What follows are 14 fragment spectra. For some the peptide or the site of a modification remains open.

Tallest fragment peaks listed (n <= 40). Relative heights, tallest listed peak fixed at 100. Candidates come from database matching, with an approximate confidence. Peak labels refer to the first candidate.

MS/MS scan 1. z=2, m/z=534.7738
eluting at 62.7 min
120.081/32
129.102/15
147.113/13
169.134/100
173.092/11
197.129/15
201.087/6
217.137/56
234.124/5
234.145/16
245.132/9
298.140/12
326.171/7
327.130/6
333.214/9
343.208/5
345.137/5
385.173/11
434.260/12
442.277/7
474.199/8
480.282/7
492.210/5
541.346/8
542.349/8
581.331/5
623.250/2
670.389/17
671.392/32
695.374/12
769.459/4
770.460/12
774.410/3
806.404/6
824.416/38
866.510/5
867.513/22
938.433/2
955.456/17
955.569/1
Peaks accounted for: 147.113: y1 +K, 234.145: y2 +S, 333.214: y3 +V, 480.282: y4 +F, 581.331: y5 +T, 695.374: y6 +N, 824.416: y7 +E, 955.456: y8 +M, 245.132: b2 +LM, 129.102: y1-H2O, 806.404: y7-H2O, 938.433: y8-NH3, 217.137: a2, 492.210: int(ENTF), 120.081: F immonium
Best hit: LMENTFVSK (prob. 99%)
Mods: none
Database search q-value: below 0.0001
Protein's organism: Homo sapiens

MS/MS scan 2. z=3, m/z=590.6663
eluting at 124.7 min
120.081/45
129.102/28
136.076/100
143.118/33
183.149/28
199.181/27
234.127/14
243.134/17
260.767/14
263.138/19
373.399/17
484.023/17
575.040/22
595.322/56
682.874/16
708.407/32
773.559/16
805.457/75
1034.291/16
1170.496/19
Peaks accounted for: 595.322: y5, 708.407: y6 +L, 805.457: y7 +P, 263.138: b2 +VY, 243.134: int(LE), 136.076: Y immonium
Best hit: VYLILEYAPLGTVYR (prob. 90%)
Mods: none
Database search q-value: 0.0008
Protein's organism: Homo sapiens

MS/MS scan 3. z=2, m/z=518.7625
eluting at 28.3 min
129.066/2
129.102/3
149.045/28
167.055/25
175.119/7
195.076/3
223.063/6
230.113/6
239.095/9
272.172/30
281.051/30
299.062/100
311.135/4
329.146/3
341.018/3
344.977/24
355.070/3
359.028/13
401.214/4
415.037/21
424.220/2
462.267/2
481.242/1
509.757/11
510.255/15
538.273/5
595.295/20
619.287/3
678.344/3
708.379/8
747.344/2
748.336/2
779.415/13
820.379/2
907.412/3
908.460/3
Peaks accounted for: 175.119: y1 +R, 272.172: y2 +P, 401.214: y3 +E, 538.273: y4 +H, 595.295: y5 +G, 708.379: y6 +L, 779.415: y7 +A, 908.460: y8 +E, 329.146: b3 +QEA, 311.135: b3-H2O, 424.220: b4-H2O, 481.242: b5-H2O, 619.287: b6-NH3, 747.344: b7-H2O, 230.113: a2, 509.757: precursor-H2O^2, 510.255: precursor-H2O^2 iso1
Best hit: QEALGHEPR (prob. 99%)
Mods: none
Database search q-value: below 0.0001
Protein's organism: Homo sapiens

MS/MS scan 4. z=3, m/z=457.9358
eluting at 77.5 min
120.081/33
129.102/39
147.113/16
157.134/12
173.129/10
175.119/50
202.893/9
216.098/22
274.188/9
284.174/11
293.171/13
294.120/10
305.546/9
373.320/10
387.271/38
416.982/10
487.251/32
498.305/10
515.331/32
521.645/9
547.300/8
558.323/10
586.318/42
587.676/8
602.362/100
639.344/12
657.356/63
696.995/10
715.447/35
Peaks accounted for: 175.119: y1 +R, 274.188: y2 +V, 387.271: y3 +I, 515.331: y4 +Q, 602.362: y5 +S, 715.447: y6 +L, 487.251: b5, 586.318: b6 +V, 657.356: b7 +A, 498.305: y4-NH3, 293.171: y5-NH3^2, 639.344: b7-H2O, 558.323: a6, 216.098: int(SQ)
Best hit: KSVGDVALSQIVR (prob. 99%)
Mods: none
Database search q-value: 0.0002
Protein's organism: Homo sapiens

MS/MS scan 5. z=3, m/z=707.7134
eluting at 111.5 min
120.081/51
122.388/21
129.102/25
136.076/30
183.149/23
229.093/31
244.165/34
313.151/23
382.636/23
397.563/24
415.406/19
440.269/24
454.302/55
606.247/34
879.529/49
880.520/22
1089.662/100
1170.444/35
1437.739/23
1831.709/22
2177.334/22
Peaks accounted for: 244.165: y2 +PK, 454.302: y4 +PL, 879.529: y8, 440.269: y8^2, 1089.662: y10 +PL, 606.247: b5, 129.102: y1-H2O, 229.093: int(NN), 313.151: int(PNT)
Best hit: M[+15.9949]EDTLVNNVPLPNTLPLPK (prob. 90%)
Mods: oxidation on M1
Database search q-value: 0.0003
Protein's organism: Homo sapiens

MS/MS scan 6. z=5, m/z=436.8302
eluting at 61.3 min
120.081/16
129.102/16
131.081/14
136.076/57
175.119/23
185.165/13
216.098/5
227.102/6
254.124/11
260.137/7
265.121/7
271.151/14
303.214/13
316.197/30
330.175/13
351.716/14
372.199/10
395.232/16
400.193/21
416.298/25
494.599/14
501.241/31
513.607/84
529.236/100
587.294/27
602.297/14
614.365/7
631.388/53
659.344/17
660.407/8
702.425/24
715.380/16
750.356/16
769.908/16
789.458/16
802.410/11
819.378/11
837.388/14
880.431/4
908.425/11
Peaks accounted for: 175.119: y1 +R, 303.214: y2 +K, 416.298: y3 +I, 631.388: y5 +SQ, 316.197: y5^2, 702.425: y6 +A, 351.716: y6^2, 614.365: y5-NH3, 602.297: b10-NH3^2, 136.076: Y immonium
Best hit: HHVRLTYQNAEEASQIKR (prob. 90%)
Mods: none
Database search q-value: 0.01
Protein's organism: Homo sapiens

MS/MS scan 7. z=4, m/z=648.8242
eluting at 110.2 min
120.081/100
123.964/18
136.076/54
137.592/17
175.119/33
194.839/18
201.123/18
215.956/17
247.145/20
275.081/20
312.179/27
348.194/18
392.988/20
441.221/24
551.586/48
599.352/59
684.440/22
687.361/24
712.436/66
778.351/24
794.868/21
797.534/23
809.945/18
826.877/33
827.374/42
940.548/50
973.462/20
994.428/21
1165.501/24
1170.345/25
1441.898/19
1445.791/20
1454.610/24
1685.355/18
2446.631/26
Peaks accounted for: 175.119: y1 +R, 312.179: y2 +H, 441.221: y3 +E, 687.361: y5 +FV, 1165.501: y9, 778.351: y13^2, 826.877: y14^2 +P, 551.586: y14^3, 599.352: b5, 712.436: b6 +L, 940.548: b8 +LD, 684.440: a6, 201.123: int(IS), 247.145: int(FV), 120.081: F immonium, 827.374: y14^2 iso1
Best hit: ERISLLLDPGSFVESDM[+15.9949]FVEHR (prob. 90%)
Mods: oxidation on M17
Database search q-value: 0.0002
Protein's organism: Homo sapiens

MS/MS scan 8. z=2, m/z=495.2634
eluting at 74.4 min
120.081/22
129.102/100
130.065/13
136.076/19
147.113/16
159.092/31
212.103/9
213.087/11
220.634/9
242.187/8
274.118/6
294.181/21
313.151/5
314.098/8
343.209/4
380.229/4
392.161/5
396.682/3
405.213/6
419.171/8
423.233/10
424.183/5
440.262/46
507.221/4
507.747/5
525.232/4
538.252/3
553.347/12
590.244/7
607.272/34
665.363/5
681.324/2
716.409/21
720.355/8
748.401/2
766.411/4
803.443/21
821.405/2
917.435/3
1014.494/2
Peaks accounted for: 343.209: y3 +PAR, 440.262: y4 +P, 220.634: y4^2, 553.347: y5 +L, 716.409: y6 +Y, 803.443: y7 +S, 274.118: b2 +WS, 423.233: y4-NH3, 419.171: b3-H2O, 136.076: Y immonium, 159.092: W immonium
Best hit: WSYLPPAR (prob. 99%)
Mods: none
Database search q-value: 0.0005
Protein's organism: Homo sapiens

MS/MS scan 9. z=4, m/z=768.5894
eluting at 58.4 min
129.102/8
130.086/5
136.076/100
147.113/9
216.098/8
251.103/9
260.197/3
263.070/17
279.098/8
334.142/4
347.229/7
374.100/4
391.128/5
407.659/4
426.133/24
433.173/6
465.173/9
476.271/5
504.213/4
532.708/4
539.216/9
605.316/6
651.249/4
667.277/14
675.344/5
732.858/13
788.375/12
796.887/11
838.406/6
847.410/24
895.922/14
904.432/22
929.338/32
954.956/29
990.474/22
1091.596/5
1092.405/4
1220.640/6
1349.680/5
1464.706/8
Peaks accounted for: 147.113: y1 +K, 260.197: y2 +L, 347.229: y3 +S, 476.271: y4 +E, 605.316: y5 +E, 1091.596: y9, 1220.640: y10 +E, 1349.680: y11 +E, 675.344: y11^2, 1464.706: y12 +D, 732.858: y12^2, 796.887: y13^2 +Q, 847.410: y14^2 +T, 904.432: y15^2 +N, 954.956: y16^2 +T, 990.474: y17^2 +A, 279.098: b2 +YD, 426.133: b3 +M[+15.9949], 539.216: b4 +L, 667.277: b5 +Q, 929.338: b7 +M[+15.9949]D, 1092.405: b8 +Y, 129.102: y1-H2O, 130.086: y1-NH3, 788.375: y13-NH3^2, 838.406: y14-H2O^2, 895.922: y15-NH3^2, 251.103: a2, 216.098: int(TN), 263.070: int(DM[+15.9949]), 391.128: int(QM[+15.9949]D), 504.213: int(DM[+15.9949]LQ), 136.076: Y immonium
Best hit: YDM[+15.9949]LQM[+15.9949]DYATNTQDEEETKKEESLK (prob. 99%)
Mods: oxidation on M3 and oxidation on M6
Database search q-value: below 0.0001
Protein's organism: Homo sapiens

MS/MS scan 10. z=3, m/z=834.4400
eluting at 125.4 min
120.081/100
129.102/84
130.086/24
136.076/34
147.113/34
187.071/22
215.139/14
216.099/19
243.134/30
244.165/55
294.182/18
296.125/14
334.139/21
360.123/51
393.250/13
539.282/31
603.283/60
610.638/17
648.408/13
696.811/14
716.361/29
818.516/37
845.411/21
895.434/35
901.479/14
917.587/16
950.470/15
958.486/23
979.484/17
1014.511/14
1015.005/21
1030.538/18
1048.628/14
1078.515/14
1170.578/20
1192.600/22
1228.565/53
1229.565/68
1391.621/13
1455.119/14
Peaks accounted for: 147.113: y1 +K, 244.165: y2 +P, 648.408: y5 +IYK, 818.516: y7 +GI, 917.587: y8 +V, 1048.628: y9 +M, 129.102: y1-H2O, 130.086: y1-NH3, 1078.515: b10-H2O, 1192.600: b11-NH3, 136.076: Y immonium
Best hit: M[+15.9949]KGYTLLSEGIDEMVGIIYKPK (prob. 85%) / something else (prob. 15%)
Mods: oxidation on M1
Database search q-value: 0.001
Protein's organism: Homo sapiens

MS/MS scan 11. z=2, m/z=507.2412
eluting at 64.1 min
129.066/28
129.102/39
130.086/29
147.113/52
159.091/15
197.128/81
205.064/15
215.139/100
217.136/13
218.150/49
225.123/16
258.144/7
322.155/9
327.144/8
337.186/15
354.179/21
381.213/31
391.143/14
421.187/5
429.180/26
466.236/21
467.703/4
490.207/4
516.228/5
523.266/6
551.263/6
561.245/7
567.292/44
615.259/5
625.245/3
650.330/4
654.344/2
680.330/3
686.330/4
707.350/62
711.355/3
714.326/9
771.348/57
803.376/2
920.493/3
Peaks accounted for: 147.113: y1 +K, 218.150: y2 +A, 381.213: y3 +Y, 567.292: y4 +W, 714.326: y5 +M[+15.9949], 771.348: y6 +G, 129.102: y1-H2O, 130.086: y1-NH3, 650.330: y5-CH4SO, 707.350: y6-CH4SO, 225.123: b2-H2O, 429.180: b4-H2O, 615.259: b5-H2O, 803.376: b7-CH4SO, 215.139: a2, 205.064: int(GM[+15.9949]), 391.143: int(GM[+15.9949]W), 421.187: int(WYA), 159.091: W immonium
Best hit: EIGM[+15.9949]WYAK (prob. 99%)
Mods: oxidation on M4
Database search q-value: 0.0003
Protein's organism: Homo sapiens

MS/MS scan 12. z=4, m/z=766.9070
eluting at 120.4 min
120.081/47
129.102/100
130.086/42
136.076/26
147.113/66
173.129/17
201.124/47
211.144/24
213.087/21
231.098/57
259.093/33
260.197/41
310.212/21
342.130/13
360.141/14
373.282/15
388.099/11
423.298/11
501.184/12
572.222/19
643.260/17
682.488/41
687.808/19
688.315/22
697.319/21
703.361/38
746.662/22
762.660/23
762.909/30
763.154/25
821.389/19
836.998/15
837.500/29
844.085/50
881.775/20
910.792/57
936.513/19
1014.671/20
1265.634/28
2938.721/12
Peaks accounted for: 147.113: y1 +K, 260.197: y2 +L, 373.282: y3 +L, 682.488: y6 +PLV, 1014.671: y9 +GFK, 836.998: y15^2, 259.093: b2 +EE, 360.141: b3 +T, 129.102: y1-H2O, 130.086: y1-NH3, 342.130: b3-H2O, 687.808: b11-H2O^2, 821.389: b14-H2O^2, 231.098: a2, 762.660: precursor-NH3^4, 211.144: int(PL), 213.087: int(DP), 310.212: int(PLV), 423.298: int(PLVL), 120.081: F immonium, 688.315: b11-H2O^2 iso1, 762.909: precursor-NH3^4 iso1, 763.154: precursor-NH3^4 iso2, 837.500: y15^2 iso1
Best hit: EETEELKRFDDPGLMLM[+15.9949]GFKPLVLLK (prob. 55%) / EETEELKRFDDPGLM[+15.9949]LMGFKPLVLLK (prob. 35%)
These differ only in where the modification sits.
Protein's organism: Homo sapiens

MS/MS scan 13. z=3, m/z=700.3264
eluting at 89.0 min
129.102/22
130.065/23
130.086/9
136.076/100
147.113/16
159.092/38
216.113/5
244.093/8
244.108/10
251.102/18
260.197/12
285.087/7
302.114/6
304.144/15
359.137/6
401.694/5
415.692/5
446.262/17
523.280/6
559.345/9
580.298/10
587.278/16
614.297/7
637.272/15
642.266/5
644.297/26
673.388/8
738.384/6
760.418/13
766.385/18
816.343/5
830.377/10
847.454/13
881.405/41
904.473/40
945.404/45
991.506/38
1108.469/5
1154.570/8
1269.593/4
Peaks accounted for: 147.113: y1 +K, 260.197: y2 +L, 446.262: y4 +GE, 559.345: y5 +L, 673.388: y6 +N, 760.418: y7 +S, 847.454: y8 +S, 904.473: y9 +G, 991.506: y10 +S, 1154.570: y11 +Y, 1269.593: y12 +D, 304.144: b2 +RM[+15.9949], 587.278: b4 +PW, 644.297: b5 +G, 830.377: b6 +W, 415.692: b6^2, 945.404: b7 +D, 1108.469: b8 +Y, 129.102: y1-H2O, 130.086: y1-NH3, 523.280: b4-CH4SO, 580.298: b5-CH4SO, 881.405: b7-CH4SO, 216.113: int(WG-CO), 244.108: int(WG), 251.102: int(YS), 302.114: int(WD), 359.137: int(GWD), 642.266: int(PWGWD), 136.076: Y immonium, 159.092: W immonium
Best hit: RM[+15.9949]PWGWDYSGSSNLGELK (prob. 99%)
Mods: oxidation on M2
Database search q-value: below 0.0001
Protein's organism: Homo sapiens

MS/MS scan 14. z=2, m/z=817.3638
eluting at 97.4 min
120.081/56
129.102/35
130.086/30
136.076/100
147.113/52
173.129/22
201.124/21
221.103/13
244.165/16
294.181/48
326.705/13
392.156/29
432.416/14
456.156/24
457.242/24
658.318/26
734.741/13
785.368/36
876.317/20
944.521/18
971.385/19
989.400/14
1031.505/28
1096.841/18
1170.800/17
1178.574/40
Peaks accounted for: 147.113: y1 +K, 294.181: y2 +F, 457.242: y3 +Y, 1031.505: y9, 1178.574: y10 +F, 658.318: y11^2 +H, 456.156: b3 +[+42.0106]-M[+15.9949]EH, 876.317: b7, 989.400: b8 +L, 129.102: y1-H2O, 130.086: y1-NH3, 392.156: b3-CH4SO, 971.385: b8-H2O, 785.368: precursor-CH4SO^2, 173.129: int(SL-CO), 201.124: int(SL), 120.081: F immonium, 136.076: Y immonium
Best hit: [+42.0106]-M[+15.9949]EHFDASLSTYFK (prob. 99%)
Mods: acetylation on the N-terminus and oxidation on M1
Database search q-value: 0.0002
Protein's organism: Homo sapiens

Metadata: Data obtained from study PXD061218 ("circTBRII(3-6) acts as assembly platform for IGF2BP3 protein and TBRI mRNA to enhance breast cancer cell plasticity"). Taxonomy: Homo sapiens. Conditions of this sample: strain: MDA-MB-231; material: cell lysate; extract: RNA pull-down with biotinylated antisense probe, on-bead tryptic digest. The digestion used trypsin. Spectra were acquired by HCD fragmentation; the instrument was Orbitrap Exploris 480.